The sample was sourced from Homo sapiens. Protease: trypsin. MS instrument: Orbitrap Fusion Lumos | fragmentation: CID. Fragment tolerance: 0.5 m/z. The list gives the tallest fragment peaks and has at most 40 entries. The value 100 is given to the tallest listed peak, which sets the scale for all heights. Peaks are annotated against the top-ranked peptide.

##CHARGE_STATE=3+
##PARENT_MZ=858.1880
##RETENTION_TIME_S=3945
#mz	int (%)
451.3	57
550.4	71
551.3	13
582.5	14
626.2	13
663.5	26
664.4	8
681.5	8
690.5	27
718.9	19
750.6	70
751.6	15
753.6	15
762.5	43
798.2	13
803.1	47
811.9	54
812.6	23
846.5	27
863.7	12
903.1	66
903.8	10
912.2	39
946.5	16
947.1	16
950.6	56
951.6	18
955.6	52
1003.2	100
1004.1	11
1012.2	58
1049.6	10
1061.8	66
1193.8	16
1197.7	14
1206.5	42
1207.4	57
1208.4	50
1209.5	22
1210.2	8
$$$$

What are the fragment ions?
451.3: y1, 550.4: y2, 663.5: y3, 750.6: y4, 863.7: y5, 950.6: y6, 1049.6: y7, 1193.8: y9, 798.2: y13++, 582.5: b5++, 626.2: b6++, 690.5: b7++, 718.9: b8++, 762.5: b9++, 811.9: b10++, 912.2: b12++, 955.6: b13++, 1012.2: b14++, 1061.8: b15++, 753.6: b9-H2O++, 803.1: b10-H2O++, 903.1: b12-H2O++, 946.5: b13-H2O++, 1003.2: b14-H2O++, 846.5: y5-NH3 or b11-H2O++, 551.3: y2 isotope, 664.4: y3 isotope, 751.6: y4 isotope, 951.6: y6 isotope

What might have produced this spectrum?
(+304.21)-K(+304.21)QLGQSEGSVSLSLVK(+304.21)
Confidence in the match: 0.99
Close rivals: none found

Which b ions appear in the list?
b5, b6, b7, b8, b9, b10, b12, b13, b14 and b15.

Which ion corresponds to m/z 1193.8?
The ion observed at m/z 1193.8 is y9. It represents the last 9 residues (GSVSLSLVK), charge 1+.